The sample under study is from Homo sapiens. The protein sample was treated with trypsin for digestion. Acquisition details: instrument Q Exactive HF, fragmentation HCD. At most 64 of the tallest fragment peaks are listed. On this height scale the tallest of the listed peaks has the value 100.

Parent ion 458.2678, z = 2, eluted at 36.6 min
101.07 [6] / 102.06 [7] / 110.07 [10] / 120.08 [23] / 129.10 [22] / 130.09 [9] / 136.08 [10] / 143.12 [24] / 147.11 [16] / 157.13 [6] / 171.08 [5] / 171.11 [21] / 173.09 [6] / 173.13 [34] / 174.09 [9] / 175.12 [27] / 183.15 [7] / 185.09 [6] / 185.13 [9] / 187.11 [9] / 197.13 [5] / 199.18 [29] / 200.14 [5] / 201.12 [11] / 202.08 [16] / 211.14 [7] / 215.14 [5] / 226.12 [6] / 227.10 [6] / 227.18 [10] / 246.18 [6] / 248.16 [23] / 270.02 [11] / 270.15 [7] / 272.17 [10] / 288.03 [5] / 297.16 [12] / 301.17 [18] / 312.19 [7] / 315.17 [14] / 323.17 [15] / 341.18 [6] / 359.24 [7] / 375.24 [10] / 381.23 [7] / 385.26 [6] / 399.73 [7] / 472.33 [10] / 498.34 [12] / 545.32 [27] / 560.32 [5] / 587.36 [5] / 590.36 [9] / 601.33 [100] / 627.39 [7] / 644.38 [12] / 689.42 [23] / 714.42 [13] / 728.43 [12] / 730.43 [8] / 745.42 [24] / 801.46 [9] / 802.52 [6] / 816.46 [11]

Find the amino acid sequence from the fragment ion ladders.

Neutral mass 914.521 Da (precursor m/z 458.2678, 2+).

y series read C-terminus first; origin at water plus a proton (19.018):
y1 175.12: +156.10 = R
y3 359.24: +184.12 = perhaps A + L/I (order unknown)
y4 472.33: +113.09 = L/I
y5 587.36: +115.03 = D
y6 644.38: +57.02 = G
y7 745.42: +101.04 = T
y8 816.46: +71.04 = A
How far from the last y ion to MH+? 99.07 = V

Partial sequence: VATGDL[184.12]R. L is written for L/I.

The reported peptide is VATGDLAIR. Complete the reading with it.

Gap 184.12 -> AI (184.121)
The peptide's calculated mass is 914.519 Da.

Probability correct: 0.99
Peak assignments:
143.12,a2
171.11,b2
175.12,y1
359.24,y3
399.73,y8-H2O++
472.33,y4
587.36,y5
644.38,y6
745.42,y7
816.46,y8